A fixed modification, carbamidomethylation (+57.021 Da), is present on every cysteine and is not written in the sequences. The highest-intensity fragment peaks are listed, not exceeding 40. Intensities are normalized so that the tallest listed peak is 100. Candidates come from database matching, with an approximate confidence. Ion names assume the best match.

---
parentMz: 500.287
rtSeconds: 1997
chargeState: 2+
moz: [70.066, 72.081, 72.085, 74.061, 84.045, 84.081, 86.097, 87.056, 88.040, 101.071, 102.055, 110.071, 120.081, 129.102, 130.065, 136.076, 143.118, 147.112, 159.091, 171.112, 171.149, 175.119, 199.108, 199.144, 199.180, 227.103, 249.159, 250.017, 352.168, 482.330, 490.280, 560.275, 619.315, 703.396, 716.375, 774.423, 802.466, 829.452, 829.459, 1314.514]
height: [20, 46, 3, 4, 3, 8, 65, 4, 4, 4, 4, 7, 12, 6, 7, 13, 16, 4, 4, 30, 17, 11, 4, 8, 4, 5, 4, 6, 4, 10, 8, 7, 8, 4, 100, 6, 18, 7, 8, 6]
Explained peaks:
70.07 → immonium P
72.08 → immonium V
84.05 → immonium E-18
86.10 → immonium L/I
102.06 → immonium E
143.12 → a_2
171.11 → b_2
175.12 → y_1
199.11 → internal PE-28
227.10 → internal PE
490.28 → y_4
716.38 → y_6
829.46 → y_7
Top hit: AVLPEMIAR
Assignment confidence: 99%
Mods: none | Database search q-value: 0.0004 | Measured neutral mass: 998.559 Da

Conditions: Protein cleavage by trypsin. Note that the instrument was Q Exactive Plus.